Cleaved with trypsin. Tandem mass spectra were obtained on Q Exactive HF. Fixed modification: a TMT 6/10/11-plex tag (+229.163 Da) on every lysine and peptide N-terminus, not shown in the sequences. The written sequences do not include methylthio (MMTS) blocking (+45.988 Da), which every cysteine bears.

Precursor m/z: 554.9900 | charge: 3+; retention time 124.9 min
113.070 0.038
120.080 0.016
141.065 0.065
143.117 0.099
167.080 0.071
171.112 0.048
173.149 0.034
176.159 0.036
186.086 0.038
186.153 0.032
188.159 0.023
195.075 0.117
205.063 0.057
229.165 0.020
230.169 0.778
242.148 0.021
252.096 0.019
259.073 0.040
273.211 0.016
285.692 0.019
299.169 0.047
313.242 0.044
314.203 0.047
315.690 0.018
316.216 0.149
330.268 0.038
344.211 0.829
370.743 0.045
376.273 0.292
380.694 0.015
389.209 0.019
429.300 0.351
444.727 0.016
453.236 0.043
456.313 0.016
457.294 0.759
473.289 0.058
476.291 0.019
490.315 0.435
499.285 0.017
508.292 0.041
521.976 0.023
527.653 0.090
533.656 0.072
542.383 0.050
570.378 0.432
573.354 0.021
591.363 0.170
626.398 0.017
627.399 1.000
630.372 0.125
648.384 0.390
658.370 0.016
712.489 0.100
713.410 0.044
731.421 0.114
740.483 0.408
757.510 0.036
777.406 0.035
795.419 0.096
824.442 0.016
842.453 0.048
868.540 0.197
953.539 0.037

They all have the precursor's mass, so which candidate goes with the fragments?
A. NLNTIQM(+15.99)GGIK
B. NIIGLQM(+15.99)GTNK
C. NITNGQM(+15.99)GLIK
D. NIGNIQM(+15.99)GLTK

Result: B, NIIGLQM(+15.99)GTNK. Count the b and y ions that match: 3 for A, 11 for B, 3 for C and 3 for D.

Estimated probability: 0.99
Assigned peaks:
  627.40 b4
  344.21 b1
  230.17 cleaved tag
  457.29 b2
  490.32 y2
  570.38 b3
  740.48 b5
  648.38 y4
  429.30 a2
  376.27 y1
  868.54 b6
  591.36 y3
  316.22 a1
  630.37 y4-H2O
  731.42 y5-CH4SO
  712.49 a5
  143.12 internal IG-CO
  795.42 y5
  533.66 p-CH4SO+++
  473.29 y2-NH3
  205.06 internal M(+15.99)G
  542.38 a3
  171.11 internal IG
  299.17 internal GLQ
  453.24 y6-H2O++
  777.41 y5-H2O
  573.35 y3-H2O
  242.15 internal LQ
  389.21 y5-H2O++
  315.69 y4-H2O++